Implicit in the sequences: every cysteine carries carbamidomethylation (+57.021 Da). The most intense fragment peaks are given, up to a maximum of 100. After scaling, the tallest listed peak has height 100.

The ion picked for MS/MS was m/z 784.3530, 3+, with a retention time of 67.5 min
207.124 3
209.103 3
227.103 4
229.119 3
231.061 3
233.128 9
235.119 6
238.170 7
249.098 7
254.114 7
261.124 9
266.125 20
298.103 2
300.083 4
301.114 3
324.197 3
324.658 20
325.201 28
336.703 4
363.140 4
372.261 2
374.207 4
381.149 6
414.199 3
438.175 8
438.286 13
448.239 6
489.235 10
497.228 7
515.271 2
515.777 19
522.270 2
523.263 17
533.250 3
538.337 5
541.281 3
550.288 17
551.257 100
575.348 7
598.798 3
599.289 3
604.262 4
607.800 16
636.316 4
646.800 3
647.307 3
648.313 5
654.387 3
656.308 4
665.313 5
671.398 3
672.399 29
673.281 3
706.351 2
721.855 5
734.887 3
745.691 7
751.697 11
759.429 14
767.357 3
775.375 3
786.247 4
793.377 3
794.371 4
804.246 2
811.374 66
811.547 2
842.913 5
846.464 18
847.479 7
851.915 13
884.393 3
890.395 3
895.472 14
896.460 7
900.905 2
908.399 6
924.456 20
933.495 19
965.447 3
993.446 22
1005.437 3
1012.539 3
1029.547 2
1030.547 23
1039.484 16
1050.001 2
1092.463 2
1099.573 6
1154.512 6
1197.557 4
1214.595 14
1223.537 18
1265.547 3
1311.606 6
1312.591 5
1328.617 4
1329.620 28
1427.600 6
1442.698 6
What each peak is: 238.170 [y2 +SK[+4.0251]] | 325.201 [y3 +S] | 438.286 [y4 +L] | 575.348 [y5 +H] | 672.399 [y6 +P] | 336.703 [y6^2+] | 759.429 [y7 +S] | 846.464 [y8 +S] | 933.495 [y9 +S] | 1030.547 [y10 +P] | 515.777 [y10^2+] | 1427.600 [y13 +DDS[+79.9663]] | 900.905 [y16^2+ +PYI] | 266.125 [b2 +HQ] | 381.149 [b3 +D] | 438.175 [b4 +G] | 551.257 [b5 +L] | 648.313 [b6 +P] | 324.658 [b6^2+] | 811.374 [b7 +Y] | 924.456 [b8 +I] | 1039.484 [b9 +D] | 1154.512 [b10 +D] | 654.387 [y6-18] | 1012.539 [y10-18] | 1099.573 [y11-98] | 550.288 [y11-98^2+] | 1214.595 [y12-98] | 607.800 [y12-98^2+] | 1329.620 [y13-98] | 665.313 [y13-98^2+] | 1442.698 [y14-98] | 721.855 [y14-98^2+] | 851.915 [y16-98^2+] | 249.098 [b2-17] | 363.140 [b3-18] | 533.250 [b5-18] | 1223.537 [b11-98] | 908.399 [b17-98^2+] | 523.263 [a5] | 896.460 [a8] | 751.697 [p-98^3+] | 207.124 [internal-PH-28] | 229.119 [internal-ID] | 231.061 [internal-DD] | 233.128 [internal-PY-28] | 235.119 [internal-PH] | 261.124 [internal-PY] | 301.114 [internal-QDG] | 374.207 [internal-LPY] | 414.199 [internal-QDGL] | 489.235 [internal-PYID] | 522.270 [internal-PHLSS] | 604.262 [internal-PYIDD]
Shortlist:
1. HQDGLPYIDDS[+79.9663]PSSSPHLSSK[+4.0251]	0.99
PTMs: phosphorylation on S11 and a SILAC label on K21 | Elemental formula: C97H144[2H]4N27O39P | Calculated monoisotopic mass: 2350.0416 Da | Precursor error: -1.9 ppm | Explained intensity: 78% | Bonds covered: 18 of 20 | Protein match: Breakpoint cluster region protein (BCR, P11274) | Taxon: Homo sapiens

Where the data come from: The sample originates from Homo sapiens. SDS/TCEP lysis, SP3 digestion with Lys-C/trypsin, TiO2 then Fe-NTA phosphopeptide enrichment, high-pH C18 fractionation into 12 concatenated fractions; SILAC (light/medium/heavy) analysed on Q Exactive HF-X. Recorded for this sample: strain: Jurkat (CD22BBz CAR clone) co-incubated with NALM6; material: cells; time: 15 min co-incubation; extract: phosphopeptides (TiO2 and Fe-NTA enrichment); fraction: high pH fraction 5. Proteolysis: trypsin. Measured on Q Exactive HF-X (HCD).